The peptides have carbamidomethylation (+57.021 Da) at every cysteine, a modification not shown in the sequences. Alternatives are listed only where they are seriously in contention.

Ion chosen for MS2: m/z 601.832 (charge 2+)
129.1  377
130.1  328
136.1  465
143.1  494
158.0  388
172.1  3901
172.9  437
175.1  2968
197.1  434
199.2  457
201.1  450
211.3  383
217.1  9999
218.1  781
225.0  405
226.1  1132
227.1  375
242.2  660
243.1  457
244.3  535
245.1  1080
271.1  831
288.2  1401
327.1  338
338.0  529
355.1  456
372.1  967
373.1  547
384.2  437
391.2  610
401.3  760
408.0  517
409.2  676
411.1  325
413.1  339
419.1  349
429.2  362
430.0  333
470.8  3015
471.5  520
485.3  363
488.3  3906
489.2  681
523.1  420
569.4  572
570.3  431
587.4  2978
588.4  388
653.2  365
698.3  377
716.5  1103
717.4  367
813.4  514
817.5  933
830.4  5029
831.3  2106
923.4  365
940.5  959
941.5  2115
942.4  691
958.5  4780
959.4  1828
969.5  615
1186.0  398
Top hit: MIQNEVSILR (99%)
Modifications: none
Share of listed intensity explained: 67%
Bonds covered: 8 of 9
Precursor neutral mass: 1201.649 Da
Explained peaks: 175.1: y1, 217.1: a2, 245.1: b2, 271.1: y2-NH3, 288.2: y2, 355.1: b3-H2O, 384.2: y3-NH3, 401.3: y3, 470.8: y8-H2O²⁺, 488.3: y4, 489.2: y4 13C, 569.4: y5-H2O, 587.4: y5, 716.5: y6, 717.4: y6 13C, 813.4: y7-NH3, 830.4: y7, 831.3: y7 13C, 940.5: y8-H2O, 941.5: y8-NH3, 942.4: y8-NH3 13C, 958.5: y8, 959.4: y8 13C

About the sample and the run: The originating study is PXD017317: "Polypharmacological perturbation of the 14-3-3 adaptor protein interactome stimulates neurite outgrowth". In terms of species, the sample is from Rattus norvegicus. Recorded for this sample: material: cortical neuron lysate; time: 7 days in vitro; extract: GST-14-3-3 epsilon pull-down. enzyme=trypsin. Measurements were performed with Orbitrap Fusion as the instrument. Fragment m/z values are accurate only to about 0.5.